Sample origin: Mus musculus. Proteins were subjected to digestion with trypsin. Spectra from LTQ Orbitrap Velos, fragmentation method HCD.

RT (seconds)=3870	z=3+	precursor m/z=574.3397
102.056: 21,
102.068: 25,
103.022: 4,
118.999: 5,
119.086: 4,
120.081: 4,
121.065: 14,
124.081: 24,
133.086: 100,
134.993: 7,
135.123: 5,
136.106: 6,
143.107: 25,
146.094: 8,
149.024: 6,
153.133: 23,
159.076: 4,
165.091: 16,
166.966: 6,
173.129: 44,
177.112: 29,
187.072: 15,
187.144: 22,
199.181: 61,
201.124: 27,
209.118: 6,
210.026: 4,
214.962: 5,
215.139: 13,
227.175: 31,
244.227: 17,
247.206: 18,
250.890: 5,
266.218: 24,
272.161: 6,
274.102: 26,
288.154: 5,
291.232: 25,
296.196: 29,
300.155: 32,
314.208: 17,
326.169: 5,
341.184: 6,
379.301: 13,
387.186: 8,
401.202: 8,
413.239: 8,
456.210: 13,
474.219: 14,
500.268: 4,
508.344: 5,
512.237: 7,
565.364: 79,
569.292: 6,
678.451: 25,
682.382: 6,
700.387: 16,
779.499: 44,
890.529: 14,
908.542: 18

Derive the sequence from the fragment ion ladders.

The precursor ion at m/z 574.3397 carries charge 3+, so its neutral mass is 1719.997 Da.

y ladder (C-terminus first), start = water + proton (19.018):
y1 153.133: +134.115 = K(+6.02)
y2 266.218: +113.085 = L/I
y3 379.301: +113.083 = L/I
y4 508.344: +129.043 = E
y5 565.364: +57.020 = G
y6 678.451: +113.087 = L/I
y7 779.499: +101.048 = T
y8 908.542: +129.043 = E
Remainder from the last y ion to MH+: 812.46 = a gap that this step does not resolve

b ladder, starting at 1.007 for a proton, read from the N-terminus:
b2 227.175: +226.168 = maybe L/I + L/I
b3 314.208: +87.033 = S
b ion 700.387: +386.179 = a gap that this step does not resolve

Across the two ladders, b 700.387 to the complement of y 908.542: 113.08 = L/I

These steps get as far as [gap 226.168]S[gap 386.179]LETLGELLK(+6.02), leaving the gaps open. L is written for L/I.

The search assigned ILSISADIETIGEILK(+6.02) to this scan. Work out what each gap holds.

Gap 226.168 -> IL (226.168)
Gap 386.179 -> ISAD (386.180)
Peptide mass: 1719.997 Da (calculated).

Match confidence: 99%
Marked peaks:
imm E	102.06
y1-H2O	135.12
y1-NH3	136.11
y1	153.13
a2	199.18
b2	227.18
y2	266.22
internal ISA	272.16
internal SAD	274.10
internal SIS	288.15
b3-H2O	296.20
internal ADI	300.16
b3	314.21
y3	379.30
internal ISAD	387.19
internal ETIG	401.20
internal IGEI	413.24
y4	508.34
y5	565.36
y6	678.45
b7-H2O	682.38
b7	700.39
y7	779.50
y8-H2O	890.53
y8	908.54